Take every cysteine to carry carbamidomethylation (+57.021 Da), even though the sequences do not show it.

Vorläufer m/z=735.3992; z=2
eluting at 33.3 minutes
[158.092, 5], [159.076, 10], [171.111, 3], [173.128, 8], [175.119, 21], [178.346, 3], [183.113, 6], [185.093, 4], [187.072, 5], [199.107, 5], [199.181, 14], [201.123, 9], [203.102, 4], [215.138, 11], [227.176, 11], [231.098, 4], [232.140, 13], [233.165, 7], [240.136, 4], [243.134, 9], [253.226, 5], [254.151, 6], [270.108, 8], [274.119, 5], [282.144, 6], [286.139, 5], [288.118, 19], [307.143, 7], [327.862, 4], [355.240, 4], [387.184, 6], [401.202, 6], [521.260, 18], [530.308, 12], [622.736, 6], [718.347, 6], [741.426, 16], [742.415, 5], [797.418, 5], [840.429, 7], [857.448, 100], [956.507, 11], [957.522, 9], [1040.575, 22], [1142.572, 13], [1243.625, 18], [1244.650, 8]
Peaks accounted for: 175.119 (y1); 530.308 (y4); 857.448 (y7); 956.507 (y8); 1142.572 (y10); 1243.625 (y11); 227.176 (b2); 158.092 (y1-NH3); 840.429 (y7-NH3); 199.181 (a2); 159.076 (int. TG); 171.111 (int. PT-CO); 187.072 (int. GE); 199.107 (int. PT); 203.102 (int. TE-CO); 215.138 (int. LT); 231.098 (int. TE); 270.108 (int. TGE-H2O); 286.139 (int. GEV); 288.118 (int. TGE); 401.202 (int. LTGE)
Top hit: LLTGEVPTEQQVR
Reliability: 0.99
Other possibilities: none
Molecular formula: C63H108N18O22; Matched intensity: 59%; Bond coverage: 6 of 12; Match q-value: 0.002; Taxon: Madurella mycetomatis; Neutral mass: 1468.784 Da; Order not shown by the fragments: G4-E5, P7-E9, Q10-V12

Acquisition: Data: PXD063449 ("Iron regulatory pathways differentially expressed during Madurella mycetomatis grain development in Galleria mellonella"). Source species: Madurella mycetomatis. Recorded for this sample: strain: MM55; material: mycelia; treatment: iron limitation; time: 7 days; medium: iron-deplete yeast nitrogen base with glucose and glutamine, pH 6.5; extract: SDS lysate, FASP tryptic digest. Peptides were produced with trypsin as the protease. Fragmentation was carried out by HCD, with Q Exactive as the instrument.